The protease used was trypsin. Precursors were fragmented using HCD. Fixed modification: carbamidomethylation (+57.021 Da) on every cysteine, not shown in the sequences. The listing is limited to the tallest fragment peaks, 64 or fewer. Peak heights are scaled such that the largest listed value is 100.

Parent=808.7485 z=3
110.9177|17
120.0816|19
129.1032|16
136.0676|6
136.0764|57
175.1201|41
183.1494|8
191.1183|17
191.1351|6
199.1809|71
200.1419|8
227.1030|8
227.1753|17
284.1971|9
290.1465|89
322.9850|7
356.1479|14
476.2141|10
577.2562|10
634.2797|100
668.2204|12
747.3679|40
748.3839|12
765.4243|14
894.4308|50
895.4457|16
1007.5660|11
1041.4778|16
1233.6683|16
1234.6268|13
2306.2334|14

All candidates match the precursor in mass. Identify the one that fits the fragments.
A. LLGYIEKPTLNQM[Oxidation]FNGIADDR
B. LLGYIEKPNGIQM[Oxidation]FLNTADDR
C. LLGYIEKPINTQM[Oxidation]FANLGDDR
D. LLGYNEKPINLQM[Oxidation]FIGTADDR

Choice D, LLGYNEKPINLQM[Oxidation]FIGTADDR. How many b and y ions does each candidate match? 5 for A, 6 for B, 4 for C and 10 for D.

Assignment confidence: firm
Fragment assignments: y6 (634.28), y2 (290.15), a2 (199.18), imm. Y (136.08), y8 (894.43), y1 (175.12), y7 (747.37), imm. F (120.08), b2 (227.18), y9 (1041.48), y5 (577.26), y4 (476.21), b3 (284.20)